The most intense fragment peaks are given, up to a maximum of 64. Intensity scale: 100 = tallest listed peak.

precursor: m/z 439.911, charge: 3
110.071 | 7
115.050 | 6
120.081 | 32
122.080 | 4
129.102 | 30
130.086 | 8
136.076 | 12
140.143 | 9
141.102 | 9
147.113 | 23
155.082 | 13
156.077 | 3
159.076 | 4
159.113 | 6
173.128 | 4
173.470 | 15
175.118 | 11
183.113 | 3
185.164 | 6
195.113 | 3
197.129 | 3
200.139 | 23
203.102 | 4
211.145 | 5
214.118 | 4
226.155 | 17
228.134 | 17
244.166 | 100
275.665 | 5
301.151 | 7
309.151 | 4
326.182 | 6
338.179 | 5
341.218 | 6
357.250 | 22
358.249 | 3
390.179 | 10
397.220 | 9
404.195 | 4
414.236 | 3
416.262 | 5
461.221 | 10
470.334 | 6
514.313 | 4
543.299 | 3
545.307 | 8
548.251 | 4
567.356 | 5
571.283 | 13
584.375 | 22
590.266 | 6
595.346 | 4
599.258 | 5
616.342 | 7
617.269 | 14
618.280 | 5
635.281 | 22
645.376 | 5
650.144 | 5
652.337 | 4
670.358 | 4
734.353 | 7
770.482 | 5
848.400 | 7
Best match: K(+114.04)M(+15.99)ASSVNILPK
ID confidence: 0.99
Could also be: -
PTMs: a diglycine remnant of ubiquitin on K1 and oxidation on M2; Formula: C56H100N16O18S; Monoisotopic mass: 1316.7122 Da; Intensity explained: 63%; Source protein: CutA divalent cation tolerance homolog-like (Cutal, Q9D1U5); Taxon: Mus musculus; Residues whose order the peaks leave open: K1-M2
Peak assignments:
147.113  y1+
244.166  y2+
357.250  y3+
470.334  y4+
584.375  y5+
770.482  y7+
390.179  b2+
461.221  b3+
548.251  b4+
635.281  b5+
734.353  b6+
848.400  b7+
129.102  y1-H2O+
130.086  y1-NH3+
226.155  y2-H2O+
567.356  y5-NH3+
326.182  b2-CH4SO+
397.220  b3-CH4SO+
571.283  b5-CH4SO+
617.269  b5-H2O+
159.076  int. AS
200.139  int. NI-CO
211.145  int. LP
214.118  int. VN
228.134  int. NI
301.151  int. SVN
341.218  int. NIL
414.236  int. SVNI

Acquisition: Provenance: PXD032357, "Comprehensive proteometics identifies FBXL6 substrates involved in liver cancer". The sample analysed here came from Mus musculus. Sample details: material: liver tissue; health: normal tissue. Protein cleavage by trypsin. Mass spectrometer Orbitrap Fusion, fragmentation HCD.